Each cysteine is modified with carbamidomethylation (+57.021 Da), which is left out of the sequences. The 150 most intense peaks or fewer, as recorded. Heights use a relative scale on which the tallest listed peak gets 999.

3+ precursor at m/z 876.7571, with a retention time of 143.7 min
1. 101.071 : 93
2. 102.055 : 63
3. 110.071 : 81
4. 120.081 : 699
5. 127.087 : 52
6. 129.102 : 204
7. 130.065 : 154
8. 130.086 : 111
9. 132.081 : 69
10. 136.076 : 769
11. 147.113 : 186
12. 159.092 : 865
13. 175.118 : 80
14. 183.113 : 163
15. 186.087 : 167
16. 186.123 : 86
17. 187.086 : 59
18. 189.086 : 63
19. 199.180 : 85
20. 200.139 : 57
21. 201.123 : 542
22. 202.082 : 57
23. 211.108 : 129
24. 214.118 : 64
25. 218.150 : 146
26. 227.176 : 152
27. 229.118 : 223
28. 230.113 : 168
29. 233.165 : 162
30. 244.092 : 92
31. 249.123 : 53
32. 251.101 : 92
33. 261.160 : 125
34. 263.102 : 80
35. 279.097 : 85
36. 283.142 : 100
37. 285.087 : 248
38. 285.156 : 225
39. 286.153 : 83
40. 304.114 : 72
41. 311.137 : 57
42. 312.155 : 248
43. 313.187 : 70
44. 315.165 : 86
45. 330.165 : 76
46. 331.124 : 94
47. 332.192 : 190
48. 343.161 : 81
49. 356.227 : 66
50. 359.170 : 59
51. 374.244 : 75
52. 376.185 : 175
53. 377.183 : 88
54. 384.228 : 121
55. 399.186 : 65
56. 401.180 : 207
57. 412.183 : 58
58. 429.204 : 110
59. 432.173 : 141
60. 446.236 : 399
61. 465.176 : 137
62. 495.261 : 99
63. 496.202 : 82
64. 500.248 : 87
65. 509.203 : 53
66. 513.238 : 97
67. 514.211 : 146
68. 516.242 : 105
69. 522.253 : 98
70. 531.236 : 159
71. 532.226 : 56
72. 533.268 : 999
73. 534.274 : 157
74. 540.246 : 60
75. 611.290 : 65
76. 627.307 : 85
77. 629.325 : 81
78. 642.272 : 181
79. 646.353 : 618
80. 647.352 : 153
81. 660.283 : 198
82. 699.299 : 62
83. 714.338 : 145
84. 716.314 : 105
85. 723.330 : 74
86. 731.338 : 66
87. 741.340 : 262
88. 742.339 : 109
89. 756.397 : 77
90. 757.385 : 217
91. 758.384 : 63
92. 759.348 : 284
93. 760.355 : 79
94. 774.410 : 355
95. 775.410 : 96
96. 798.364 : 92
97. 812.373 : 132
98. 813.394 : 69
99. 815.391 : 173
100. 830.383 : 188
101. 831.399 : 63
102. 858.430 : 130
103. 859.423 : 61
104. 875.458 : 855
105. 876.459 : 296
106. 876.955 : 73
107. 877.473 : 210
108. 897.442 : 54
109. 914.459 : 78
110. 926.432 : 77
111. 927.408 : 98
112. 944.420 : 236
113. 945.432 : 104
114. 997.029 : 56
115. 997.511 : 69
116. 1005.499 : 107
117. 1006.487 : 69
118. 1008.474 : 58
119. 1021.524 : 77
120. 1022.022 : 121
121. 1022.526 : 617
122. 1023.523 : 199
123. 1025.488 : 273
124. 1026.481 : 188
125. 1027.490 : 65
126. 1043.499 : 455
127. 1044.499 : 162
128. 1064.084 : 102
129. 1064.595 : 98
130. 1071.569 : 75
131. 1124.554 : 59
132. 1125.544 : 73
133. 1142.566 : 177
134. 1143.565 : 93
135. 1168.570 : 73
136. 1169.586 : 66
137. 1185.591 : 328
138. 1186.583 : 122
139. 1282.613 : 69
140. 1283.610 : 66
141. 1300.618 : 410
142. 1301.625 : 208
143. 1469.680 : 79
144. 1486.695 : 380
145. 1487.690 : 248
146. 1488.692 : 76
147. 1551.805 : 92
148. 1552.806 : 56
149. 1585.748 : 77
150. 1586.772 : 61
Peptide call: EVTSDQVANVVWDYFTQLSNNAK
Chance of being right: 99%
Mods: none; Elemental formula: C116H174N30O40; Matched intensity: 71%; Protein: Apolipoprotein A-IV (Apoa4, P06728); Location: 21-43; Species: Mus musculus; Specificity: one end was not made by the enzyme
Ions assigned:
Q immonium: 101.07
a(1)+: 102.06
F immonium: 120.08
y(1)-H2O+: 129.10
y(1)-NH3+: 130.09
Y immonium: 136.08
y(1)+: 147.11
W immonium: 159.09
internal AN: 186.09
internal NV-CO: 186.12
internal TS: 189.09
y(2)-H2O+: 200.14
a(2)+: 201.12
internal SN: 202.08
b(2)-H2O+: 211.11
internal NV: 214.12
y(2)+: 218.15
b(2)+: 229.12
internal TQ: 230.11
internal DQ: 244.09
internal FT: 249.12
internal DY-CO: 251.10
internal DY: 279.10
internal YF-CO: 283.14
internal VAN: 285.16
internal VW: 286.15
internal TSD: 304.11
internal YF: 311.14
b(3)-H2O+: 312.16
internal NVV: 313.19
y(3)-NH3+: 315.17
b(3)+: 330.17
internal SDQ: 331.12
y(3)+: 332.19
internal DQV: 343.16
internal FTQ-H2O: 359.17
internal FTQ: 377.18
b(4)-H2O+: 399.19
internal VWD: 401.18
internal YFT: 412.18
y(4)-NH3+: 429.20
internal TSDQ: 432.17
y(4)+: 446.24
internal WDY: 465.18
internal VVWD: 500.25
b(5)-H2O+: 514.21
y(5)-NH3+: 516.24
b(5)+: 532.23
y(5)+: 533.27
y(5)+ 13C: 534.27
internal YFTQ: 540.25
y(6)-NH3+: 629.33
b(6)-H2O+: 642.27
y(6)+: 646.35
y(6)+ 13C: 647.35
b(6)+: 660.28
b(7)-H2O+: 741.34
b(7)-H2O+ 13C: 742.34
y(7)-H2O+: 756.40
y(7)-NH3+: 757.39
y(7)-NH3+ 13C: 758.38
b(7)+: 759.35
b(7)+ 13C: 760.36
y(7)+: 774.41
y(7)+ 13C: 775.41
b(8)-H2O+: 812.37
b(8)+: 830.38
y(8)-NH3+: 858.43
b(9)-NH3+: 927.41
y(9)-NH3+: 1005.50
y(9)+: 1022.53
y(9)+ 13C: 1023.52
b(10)-H2O+: 1025.49
b(10)+: 1043.50
b(10)+ 13C: 1044.50
b(11)-H2O+: 1124.55
b(11)-NH3+: 1125.54
b(11)+: 1142.57
b(11)+ 13C: 1143.57
y(10)-NH3+: 1168.57
y(10)+: 1185.59
y(11)-H2O+: 1282.61
y(11)-H2O+ 13C: 1283.61
y(11)+: 1300.62
y(11)+ 13C: 1301.63
y(12)-NH3+: 1469.68
y(12)+: 1486.70
y(12)+ 13C: 1487.69
y(12)+ 13C2: 1488.69
y(13)+: 1585.75

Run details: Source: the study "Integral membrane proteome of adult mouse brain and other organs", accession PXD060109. The sample was obtained from Mus musculus. Conditions of this sample: genotype: wild type; material: lung; extract: integral membrane fraction (carbonate-extracted); time: adult. Protein cleavage by trypsin.